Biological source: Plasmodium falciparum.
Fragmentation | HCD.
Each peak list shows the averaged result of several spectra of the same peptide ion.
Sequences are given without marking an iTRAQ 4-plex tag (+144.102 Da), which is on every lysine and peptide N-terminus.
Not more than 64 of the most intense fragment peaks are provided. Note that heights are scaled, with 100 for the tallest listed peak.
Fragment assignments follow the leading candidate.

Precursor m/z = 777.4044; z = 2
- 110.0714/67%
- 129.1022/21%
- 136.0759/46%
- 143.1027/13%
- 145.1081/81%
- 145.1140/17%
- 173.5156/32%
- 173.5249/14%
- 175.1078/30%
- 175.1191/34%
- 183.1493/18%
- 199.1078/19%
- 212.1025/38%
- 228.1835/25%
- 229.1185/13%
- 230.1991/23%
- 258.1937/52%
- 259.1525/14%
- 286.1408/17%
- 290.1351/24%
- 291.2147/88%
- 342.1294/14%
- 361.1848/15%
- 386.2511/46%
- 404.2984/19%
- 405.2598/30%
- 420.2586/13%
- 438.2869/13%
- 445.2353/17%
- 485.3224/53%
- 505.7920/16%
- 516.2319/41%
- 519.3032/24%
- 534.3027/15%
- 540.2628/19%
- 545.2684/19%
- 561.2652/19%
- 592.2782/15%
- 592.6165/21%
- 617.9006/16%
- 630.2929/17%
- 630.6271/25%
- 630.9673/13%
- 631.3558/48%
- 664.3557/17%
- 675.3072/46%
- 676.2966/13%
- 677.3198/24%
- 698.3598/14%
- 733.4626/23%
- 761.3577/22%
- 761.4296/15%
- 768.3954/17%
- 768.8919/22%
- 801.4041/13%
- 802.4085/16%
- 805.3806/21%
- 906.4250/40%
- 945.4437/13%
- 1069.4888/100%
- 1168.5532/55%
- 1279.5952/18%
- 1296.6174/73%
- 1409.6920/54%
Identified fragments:
- 110.0714: immonium H
- 136.0759: immonium Y
- 145.1081: cleaved tag
- 175.1191: y1
- 230.1991: a1
- 258.1937: b1
- 386.2511: b2
- 485.3224: b3
- 540.2628: y4
- 631.3558: b4-NH3
- 677.3198: y5
- 768.3954: precursor-H2O++
- 768.8919: precursor-NH3++
- 805.3806: y6
- 906.4250: y7
- 1069.4888: y8
- 1168.5532: y9
- 1279.5952: y10-NH3
- 1296.6174: y10
Candidate sequences: {"IQVYTQHAYMR": "secure, 99%"}
Monoisotopic mass: 1552.7942 Da
Share of listed intensity explained: 46%